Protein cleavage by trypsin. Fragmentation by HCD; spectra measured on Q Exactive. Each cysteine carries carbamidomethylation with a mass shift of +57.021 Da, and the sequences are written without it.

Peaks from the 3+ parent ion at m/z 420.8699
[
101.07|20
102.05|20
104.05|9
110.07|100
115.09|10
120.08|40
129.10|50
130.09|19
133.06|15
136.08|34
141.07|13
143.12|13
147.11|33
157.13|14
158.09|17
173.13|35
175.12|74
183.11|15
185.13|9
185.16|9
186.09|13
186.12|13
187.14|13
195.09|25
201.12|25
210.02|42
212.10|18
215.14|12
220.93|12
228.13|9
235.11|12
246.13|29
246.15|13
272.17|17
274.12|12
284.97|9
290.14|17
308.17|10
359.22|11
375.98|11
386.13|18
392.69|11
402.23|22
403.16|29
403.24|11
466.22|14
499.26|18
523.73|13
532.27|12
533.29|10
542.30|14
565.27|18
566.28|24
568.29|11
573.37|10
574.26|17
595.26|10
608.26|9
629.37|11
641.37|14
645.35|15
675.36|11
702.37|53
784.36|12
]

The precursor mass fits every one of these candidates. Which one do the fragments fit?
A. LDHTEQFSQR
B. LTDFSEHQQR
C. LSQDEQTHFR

Answer: B
Matching the b and y ions to the spectrum gives 2 for A, 8 for B and 3 for C.

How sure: 0.99
Peaks accounted for:
| m/z | ion |
|---|---|
| 110.07 | imm(H) |
| 175.12 | y1 |
| 120.08 | imm(F) |
| 102.05 | imm(E) |
| 101.07 | imm(Q) |
| 158.09 | y1-NH3 |
| 574.26 | y9++ |
| 466.22 | y7++ |
| 523.73 | y8++ |
| 187.14 | a2 |
| 215.14 | b2 |
| 784.36 | y6 |
| 568.29 | y4 |
| 392.69 | y6++ |
Likely also present: HGLLEDR/2 at m/z 420.22, with b2 195.09, b3 308.17, y4 532.27, y5 645.35, y6 702.37